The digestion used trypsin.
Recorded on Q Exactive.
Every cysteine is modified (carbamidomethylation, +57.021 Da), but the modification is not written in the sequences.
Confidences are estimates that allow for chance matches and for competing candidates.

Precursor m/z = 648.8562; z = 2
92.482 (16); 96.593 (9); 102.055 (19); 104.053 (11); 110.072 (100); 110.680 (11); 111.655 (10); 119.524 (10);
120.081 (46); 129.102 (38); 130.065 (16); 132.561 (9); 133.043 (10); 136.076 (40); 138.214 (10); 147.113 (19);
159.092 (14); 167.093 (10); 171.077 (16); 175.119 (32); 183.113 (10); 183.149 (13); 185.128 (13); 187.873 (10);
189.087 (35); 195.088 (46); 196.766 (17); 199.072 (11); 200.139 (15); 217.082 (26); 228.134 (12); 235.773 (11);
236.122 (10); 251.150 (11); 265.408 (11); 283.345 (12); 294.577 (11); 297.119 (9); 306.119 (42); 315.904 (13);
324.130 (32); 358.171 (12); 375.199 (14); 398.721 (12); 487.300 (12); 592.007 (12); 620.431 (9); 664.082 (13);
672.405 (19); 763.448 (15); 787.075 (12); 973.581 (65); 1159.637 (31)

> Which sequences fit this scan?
{"HGEPLLLQYAR": "98%"}

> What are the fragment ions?
102.055: E immonium | 110.072: H immonium | 136.076: Y immonium | 167.093: a2 | 175.119: y1 | 195.088: b2 | 306.119: b3-H2O | 324.130: b3 | 487.300: y8 2+ | 763.448: y6 | 973.581: y8 | 1159.637: y10

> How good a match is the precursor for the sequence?
The calculated m/z is 648.8566, so the error is -0.6 ppm.

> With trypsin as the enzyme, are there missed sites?
Zero missed sites.

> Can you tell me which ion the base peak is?
The ion at m/z 110.072 is H immonium, corresponding to the immonium ion of histidine.